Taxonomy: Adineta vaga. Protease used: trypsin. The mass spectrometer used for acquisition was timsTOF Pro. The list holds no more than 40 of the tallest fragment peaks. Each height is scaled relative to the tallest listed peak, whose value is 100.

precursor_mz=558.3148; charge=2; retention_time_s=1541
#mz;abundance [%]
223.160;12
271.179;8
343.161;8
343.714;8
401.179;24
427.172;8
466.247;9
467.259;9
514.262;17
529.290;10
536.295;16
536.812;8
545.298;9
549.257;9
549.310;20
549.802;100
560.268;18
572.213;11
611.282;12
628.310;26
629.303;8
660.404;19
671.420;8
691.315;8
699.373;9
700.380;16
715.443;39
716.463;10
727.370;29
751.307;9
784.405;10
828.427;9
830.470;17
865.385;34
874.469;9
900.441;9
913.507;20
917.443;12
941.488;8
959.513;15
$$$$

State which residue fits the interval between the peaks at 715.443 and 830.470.
The gap amounts to 115.027; the matching residue is aspartate (D) at residue mass 115.027.

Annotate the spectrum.
271.179 -> y_2-NH3, 343.161 -> internal DLN, 401.179 -> b_3, 514.262 -> b_4, 549.310 -> prec-H2O++, 549.802 -> prec-NH3++, 611.282 -> b_5-NH3, 628.310 -> b_5, 699.373 -> a_6, 715.443 -> y_6, 727.370 -> b_6, 828.427 -> b_7, 830.470 -> y_7, 913.507 -> a_8, 941.488 -> b_8, 959.513 -> y_8

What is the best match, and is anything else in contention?
REDLNVTLR (secure)